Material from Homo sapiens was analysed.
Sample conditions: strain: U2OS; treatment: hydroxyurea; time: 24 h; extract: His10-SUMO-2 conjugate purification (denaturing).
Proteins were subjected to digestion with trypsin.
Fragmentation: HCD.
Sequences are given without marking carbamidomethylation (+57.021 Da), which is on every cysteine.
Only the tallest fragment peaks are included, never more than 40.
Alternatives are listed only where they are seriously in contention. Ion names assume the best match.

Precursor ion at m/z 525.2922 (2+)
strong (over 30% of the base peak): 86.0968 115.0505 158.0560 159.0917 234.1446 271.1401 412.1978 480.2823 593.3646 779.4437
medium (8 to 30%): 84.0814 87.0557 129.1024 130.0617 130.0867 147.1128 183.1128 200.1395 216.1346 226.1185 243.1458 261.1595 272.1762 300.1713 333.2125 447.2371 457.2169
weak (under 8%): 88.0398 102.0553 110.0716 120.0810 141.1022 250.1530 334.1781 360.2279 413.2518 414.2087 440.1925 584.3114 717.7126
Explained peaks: y1 +K 147.1128, y2 +S 234.1446, y3 +V 333.2125, y4 +F 480.2823, y5 +I 593.3646, y6 +W 779.4437, b1 +(carb)-N 158.0560, b2 +L 271.1401, b3 +W 457.2169, y1-18 129.1024, y1-17 130.0867, y2-18 216.1346, b3-17 440.1925, a1 130.0617, a2 243.1458, internal IF 261.1595, internal LW-28 272.1762, internal LW 300.1713, internal FVS 334.1781, internal IFV 360.2279, internal LWI 413.2518, internal WIF 447.2371, imm(K-17) 84.0814, imm(L/I) 86.0968, imm(N) 87.0557, imm(F) 120.0810, imm(W) 159.0917
Likeliest peptide: (carb)-NLWIFVSK (prob. 99%)
Modifications: carbamylation on the N-terminus
Chemical formula: C51H76N12O12